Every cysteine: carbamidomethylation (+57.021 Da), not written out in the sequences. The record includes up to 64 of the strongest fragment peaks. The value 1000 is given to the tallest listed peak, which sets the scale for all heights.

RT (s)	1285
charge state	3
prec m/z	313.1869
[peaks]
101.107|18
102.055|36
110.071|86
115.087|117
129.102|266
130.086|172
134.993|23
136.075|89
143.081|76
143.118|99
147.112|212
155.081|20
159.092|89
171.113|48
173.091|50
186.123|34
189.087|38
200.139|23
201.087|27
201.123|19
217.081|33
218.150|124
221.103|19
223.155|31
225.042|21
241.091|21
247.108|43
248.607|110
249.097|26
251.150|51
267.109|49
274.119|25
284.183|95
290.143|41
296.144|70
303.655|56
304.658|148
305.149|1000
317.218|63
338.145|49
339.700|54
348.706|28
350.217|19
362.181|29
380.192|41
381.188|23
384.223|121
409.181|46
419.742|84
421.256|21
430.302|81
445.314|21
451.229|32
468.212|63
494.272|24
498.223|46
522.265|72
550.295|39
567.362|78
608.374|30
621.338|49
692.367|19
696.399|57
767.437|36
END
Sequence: VAAEHLVAK
Estimated probability: 0.99
Runners-up: nothing close
Formula: C42H72N12O12
Bond coverage: 8 of 8
Precursor neutral mass: 936.539 Da
Marked peaks: 101.11 (imm(K)), 102.06 (imm(E)), 110.07 (imm(H)), 129.10 (y1-H2O), 130.09 (y1-NH3), 143.12 (a2), 147.11 (y1), 171.11 (b2), 200.14 (y2-H2O), 201.12 (y2-NH3), 218.15 (y2), 284.18 (y5(2+)), 317.22 (y3), 338.15 (AEH internal), 339.70 (y6-H2O(2+)), 348.71 (y6(2+)), 350.22 (HLV internal), 362.18 (EHL-H2O internal), 380.19 (EHL internal), 384.22 (y7(2+)), 409.18 (AAEH internal), 419.74 (y8(2+)), 421.26 (HLVA internal), 430.30 (y4), 451.23 (AEHL internal), 567.36 (y5), 621.34 (b6), 696.40 (y6), 767.44 (y7)

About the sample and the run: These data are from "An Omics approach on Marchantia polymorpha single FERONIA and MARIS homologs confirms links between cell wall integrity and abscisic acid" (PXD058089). The sample material stems from Marchantia polymorpha. Conditions of this sample: run type: fraction series; material: thallus with rhizoids; pooled conditions: Tak-1, Tak-2, Mpfer-1, Mpmri-1; extract: strong cation exchange fractionation; fraction: SCX fraction 7. The protein sample was treated with trypsin for digestion. Instrument used: Q Exactive Plus. Fragmentation used: HCD.